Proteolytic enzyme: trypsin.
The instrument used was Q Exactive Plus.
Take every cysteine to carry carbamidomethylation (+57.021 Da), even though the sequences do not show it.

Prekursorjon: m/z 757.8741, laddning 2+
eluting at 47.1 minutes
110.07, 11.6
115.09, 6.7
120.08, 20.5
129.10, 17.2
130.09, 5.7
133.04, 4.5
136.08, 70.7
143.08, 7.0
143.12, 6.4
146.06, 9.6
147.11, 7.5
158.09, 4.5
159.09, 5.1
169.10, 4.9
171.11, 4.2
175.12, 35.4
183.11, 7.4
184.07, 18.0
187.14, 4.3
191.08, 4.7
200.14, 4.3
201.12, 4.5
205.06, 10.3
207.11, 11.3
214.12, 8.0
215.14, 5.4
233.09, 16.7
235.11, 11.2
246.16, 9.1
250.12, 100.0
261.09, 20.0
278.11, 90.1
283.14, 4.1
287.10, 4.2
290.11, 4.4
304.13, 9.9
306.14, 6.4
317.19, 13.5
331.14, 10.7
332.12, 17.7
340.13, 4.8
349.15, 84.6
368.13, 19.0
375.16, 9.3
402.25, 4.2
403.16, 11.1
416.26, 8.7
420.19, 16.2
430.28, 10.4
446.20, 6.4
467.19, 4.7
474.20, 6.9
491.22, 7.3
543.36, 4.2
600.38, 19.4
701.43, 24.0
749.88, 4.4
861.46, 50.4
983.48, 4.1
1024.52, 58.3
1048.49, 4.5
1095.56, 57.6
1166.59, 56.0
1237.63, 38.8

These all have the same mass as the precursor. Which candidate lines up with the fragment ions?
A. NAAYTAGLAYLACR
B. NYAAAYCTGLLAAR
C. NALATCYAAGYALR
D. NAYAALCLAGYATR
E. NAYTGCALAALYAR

NYAAAYCTGLLAAR, option B. Number of matched b and y ions: 3 for A, 16 for B, 1 for C, 7 for D and 4 for E.

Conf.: almost certain, 99%
Labelled peaks: 115.09 (int AA-CO), 133.04 (imm C(cam)), 136.08 (imm Y), 143.08 (int AA), 143.12 (int GL-CO), 158.09 (y1-NH3), 171.11 (int GL), 175.12 (y1), 207.11 (int YA-CO), 214.12 (int AAA), 235.11 (int YA), 246.16 (y2), 250.12 (a2), 261.09 (b2-NH3), 278.11 (b2), 306.14 (int YAA), 317.19 (y3), 331.14 (b3-H2O), 332.12 (b3-NH3), 349.15 (b3), 403.16 (b4-NH3), 420.19 (b4), 430.28 (y4), 474.20 (b5-NH3), 491.22 (b5), 543.36 (y5), 600.38 (y6), 701.43 (y7), 861.46 (y8), 1024.52 (y9), 1095.56 (y10), 1166.59 (y11), 1237.63 (y12)